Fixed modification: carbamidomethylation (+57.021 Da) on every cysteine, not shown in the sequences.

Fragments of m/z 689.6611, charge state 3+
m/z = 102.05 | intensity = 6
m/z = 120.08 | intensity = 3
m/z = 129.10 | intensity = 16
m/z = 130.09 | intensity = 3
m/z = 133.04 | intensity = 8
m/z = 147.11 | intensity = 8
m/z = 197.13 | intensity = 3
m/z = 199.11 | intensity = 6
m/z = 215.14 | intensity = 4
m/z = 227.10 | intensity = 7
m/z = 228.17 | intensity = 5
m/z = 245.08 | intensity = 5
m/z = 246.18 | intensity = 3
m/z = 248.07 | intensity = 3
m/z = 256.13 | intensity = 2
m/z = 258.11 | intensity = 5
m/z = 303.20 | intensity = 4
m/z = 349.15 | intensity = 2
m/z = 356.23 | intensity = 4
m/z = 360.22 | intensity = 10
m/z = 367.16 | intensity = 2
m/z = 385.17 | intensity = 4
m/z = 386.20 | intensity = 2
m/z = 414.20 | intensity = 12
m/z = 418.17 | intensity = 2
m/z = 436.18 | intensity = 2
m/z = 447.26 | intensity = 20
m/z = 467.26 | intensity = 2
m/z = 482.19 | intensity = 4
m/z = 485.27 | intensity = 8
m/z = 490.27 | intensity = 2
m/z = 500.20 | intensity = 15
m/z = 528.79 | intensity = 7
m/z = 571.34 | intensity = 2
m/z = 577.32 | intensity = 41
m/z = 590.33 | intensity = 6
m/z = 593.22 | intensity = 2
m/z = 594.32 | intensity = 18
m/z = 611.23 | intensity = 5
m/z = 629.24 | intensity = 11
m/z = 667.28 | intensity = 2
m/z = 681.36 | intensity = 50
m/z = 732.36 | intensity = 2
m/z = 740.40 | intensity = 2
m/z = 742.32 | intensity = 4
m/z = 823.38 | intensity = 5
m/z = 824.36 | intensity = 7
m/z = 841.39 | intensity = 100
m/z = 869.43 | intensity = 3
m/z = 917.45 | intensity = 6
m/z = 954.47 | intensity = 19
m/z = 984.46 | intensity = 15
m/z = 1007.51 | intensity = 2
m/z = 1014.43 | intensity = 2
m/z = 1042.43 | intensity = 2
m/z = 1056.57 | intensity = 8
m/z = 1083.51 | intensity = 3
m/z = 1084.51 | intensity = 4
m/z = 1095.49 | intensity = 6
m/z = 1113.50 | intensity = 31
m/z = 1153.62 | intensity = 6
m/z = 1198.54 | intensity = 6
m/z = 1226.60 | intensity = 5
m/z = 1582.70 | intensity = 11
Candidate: VKQEPGTEDEICSFSGGVK, confident, 99%
Mods: only the fixed ones
Calculated mass: 2065.9626 Da
Precursor mass error: -0.6 ppm
Intensity explained: 76%
Cleavages seen: 15 of 18
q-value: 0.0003
Precursor neutral mass: 2065.961 Da
Ion assignments: {"841.39": "y8", "681.36": "y7", "1113.50": "b10", "447.26": "y5", "954.47": "y9", "594.32": "y6", "129.10": "y1-H2O", "500.20": "internal PGTED", "984.46": "b9", "1582.70": "y15", "629.24": "internal PGTEDE", "360.22": "y4", "485.27": "b4", "147.11": "y1", "133.04": "Imm-C(cam)", "824.36": "y8-NH3", "227.10": "internal EP", "102.05": "Imm-E", "1198.54": "y11", "199.11": "internal EP-CO", "1095.49": "b10-H2O", "823.38": "y8-H2O", "245.08": "internal ED", "228.17": "b2", "258.11": "internal QE", "303.20": "y3", "356.23": "b3", "385.17": "internal EPGT", "1083.51": "y10", "869.43": "b8", "130.09": "y1-NH3", "246.18": "y2", "248.07": "internal CS", "120.08": "Imm-F", "256.13": "internal PGT", "386.20": "internal KQE", "467.26": "b4-H2O", "349.15": "internal FSGG", "740.40": "b7"}

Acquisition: Proteins were subjected to digestion with trypsin. MS used: Orbitrap Fusion Lumos.